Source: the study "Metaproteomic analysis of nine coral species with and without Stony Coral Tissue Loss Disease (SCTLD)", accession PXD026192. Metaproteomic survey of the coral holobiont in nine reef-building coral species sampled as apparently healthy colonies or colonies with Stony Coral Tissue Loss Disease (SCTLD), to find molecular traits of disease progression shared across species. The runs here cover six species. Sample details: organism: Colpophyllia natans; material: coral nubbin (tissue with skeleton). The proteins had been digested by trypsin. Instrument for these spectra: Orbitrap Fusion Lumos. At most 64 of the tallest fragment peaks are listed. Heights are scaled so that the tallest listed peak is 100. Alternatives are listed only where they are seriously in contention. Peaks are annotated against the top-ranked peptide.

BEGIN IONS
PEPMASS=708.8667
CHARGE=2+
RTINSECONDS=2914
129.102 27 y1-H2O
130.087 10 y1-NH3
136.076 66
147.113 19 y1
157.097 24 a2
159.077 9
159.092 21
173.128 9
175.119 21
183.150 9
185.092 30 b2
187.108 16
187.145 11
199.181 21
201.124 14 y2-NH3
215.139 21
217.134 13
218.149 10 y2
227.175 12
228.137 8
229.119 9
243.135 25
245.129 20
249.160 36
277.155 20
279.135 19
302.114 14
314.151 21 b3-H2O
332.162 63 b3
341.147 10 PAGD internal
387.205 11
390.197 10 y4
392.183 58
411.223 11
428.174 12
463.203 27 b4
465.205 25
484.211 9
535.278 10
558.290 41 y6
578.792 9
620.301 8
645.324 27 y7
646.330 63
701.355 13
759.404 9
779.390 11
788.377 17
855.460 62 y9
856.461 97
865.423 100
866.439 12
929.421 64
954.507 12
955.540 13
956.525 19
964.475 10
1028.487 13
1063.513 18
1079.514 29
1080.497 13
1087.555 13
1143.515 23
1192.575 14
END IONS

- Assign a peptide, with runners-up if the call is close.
  SPFMVPISPAGDAK, almost certain, 99%

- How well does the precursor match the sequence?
  The computed m/z is 708.8632; the error is therefore +4.9 ppm.